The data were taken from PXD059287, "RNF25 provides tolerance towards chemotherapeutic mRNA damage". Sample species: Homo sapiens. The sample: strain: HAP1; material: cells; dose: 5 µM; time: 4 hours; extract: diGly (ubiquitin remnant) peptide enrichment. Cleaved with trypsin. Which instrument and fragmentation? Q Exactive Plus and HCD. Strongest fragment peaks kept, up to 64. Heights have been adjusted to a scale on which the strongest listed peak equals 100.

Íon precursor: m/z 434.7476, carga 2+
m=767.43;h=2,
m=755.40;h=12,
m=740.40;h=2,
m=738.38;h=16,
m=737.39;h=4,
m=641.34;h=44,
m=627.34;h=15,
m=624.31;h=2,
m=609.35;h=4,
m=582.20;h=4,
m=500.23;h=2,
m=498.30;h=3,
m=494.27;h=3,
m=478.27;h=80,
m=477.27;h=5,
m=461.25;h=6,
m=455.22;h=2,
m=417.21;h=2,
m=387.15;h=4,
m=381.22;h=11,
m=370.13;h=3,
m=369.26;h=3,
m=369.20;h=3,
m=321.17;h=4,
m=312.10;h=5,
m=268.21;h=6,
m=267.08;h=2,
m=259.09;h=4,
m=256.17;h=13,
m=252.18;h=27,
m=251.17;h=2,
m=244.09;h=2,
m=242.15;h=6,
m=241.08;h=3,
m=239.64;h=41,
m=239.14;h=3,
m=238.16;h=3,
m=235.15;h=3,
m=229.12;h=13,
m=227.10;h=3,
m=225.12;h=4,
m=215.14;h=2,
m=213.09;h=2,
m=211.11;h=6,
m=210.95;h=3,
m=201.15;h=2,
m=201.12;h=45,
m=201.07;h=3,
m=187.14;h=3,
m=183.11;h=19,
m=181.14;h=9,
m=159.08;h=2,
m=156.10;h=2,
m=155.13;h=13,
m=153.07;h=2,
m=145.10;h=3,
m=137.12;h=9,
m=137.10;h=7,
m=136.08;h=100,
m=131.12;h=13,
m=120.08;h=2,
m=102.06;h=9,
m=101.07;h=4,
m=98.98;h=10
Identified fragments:
Imm-Q	101.07
Imm-E	102.06
y1-H2O	137.12
y1	155.13
b2-NH3	225.12
y2-H2O	238.16
b2	242.15
y2	256.17
y6-H2O++	369.20
y3	369.26
y4	498.30
b4	500.23
y5	627.34
y6-H2O	737.39
y6-NH3	738.38
y6	755.40
Peptide candidates:
1. LQEEITK(+8), probability 50%
2. IQEEITK(+8), probability 50%
The I/L forms fit the peaks equally well.
Measured neutral mass: 867.481 Da